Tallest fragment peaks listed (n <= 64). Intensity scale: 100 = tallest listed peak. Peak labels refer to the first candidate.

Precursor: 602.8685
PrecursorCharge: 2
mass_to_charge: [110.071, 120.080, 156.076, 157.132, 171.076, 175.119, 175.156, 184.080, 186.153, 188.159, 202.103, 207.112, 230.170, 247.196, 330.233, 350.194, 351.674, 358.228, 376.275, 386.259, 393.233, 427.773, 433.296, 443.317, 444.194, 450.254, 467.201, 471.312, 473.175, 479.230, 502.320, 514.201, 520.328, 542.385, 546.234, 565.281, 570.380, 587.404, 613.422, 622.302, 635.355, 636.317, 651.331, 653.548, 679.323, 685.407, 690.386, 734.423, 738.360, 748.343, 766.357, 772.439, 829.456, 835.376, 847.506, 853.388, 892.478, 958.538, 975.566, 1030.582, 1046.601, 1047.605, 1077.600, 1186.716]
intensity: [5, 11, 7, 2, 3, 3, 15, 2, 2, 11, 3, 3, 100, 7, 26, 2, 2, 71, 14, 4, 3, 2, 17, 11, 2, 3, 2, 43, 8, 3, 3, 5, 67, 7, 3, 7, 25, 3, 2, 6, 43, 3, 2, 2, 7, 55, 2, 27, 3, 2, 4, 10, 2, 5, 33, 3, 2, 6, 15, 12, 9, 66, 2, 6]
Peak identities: 376.28 y1 +K(tmt); 433.30 y2 +G; 520.33 y3 +S; 635.36 y4 +D; 734.42 y5 +V; 847.51 y6 +L; 358.23 b1 +(tmt)-Q; 471.31 b2 +L; 570.38 b3 +V; 685.41 b4 +D; 772.44 b5 +S; 829.46 b6 +G; 502.32 y3-H2O; 330.23 a1; 443.32 a2; 542.39 a3; 230.17 intact tag
Candidates, best first:
1) (tmt)-QLVDSGK(tmt) - very high
PTMs: a TMT 6/10/11-plex tag on the N-terminus and a TMT 6/10/11-plex tag on K7 | Elemental formula: C47[13C]8H95N11[15N]2O16 | Intensity explained: 67% | Observed mass: 1203.722 Da | Stretches of unproven order: none

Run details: The sample was sourced from Mus musculus. The sample was digested using trypsin. The spectra were recorded on Orbitrap Fusion Lumos.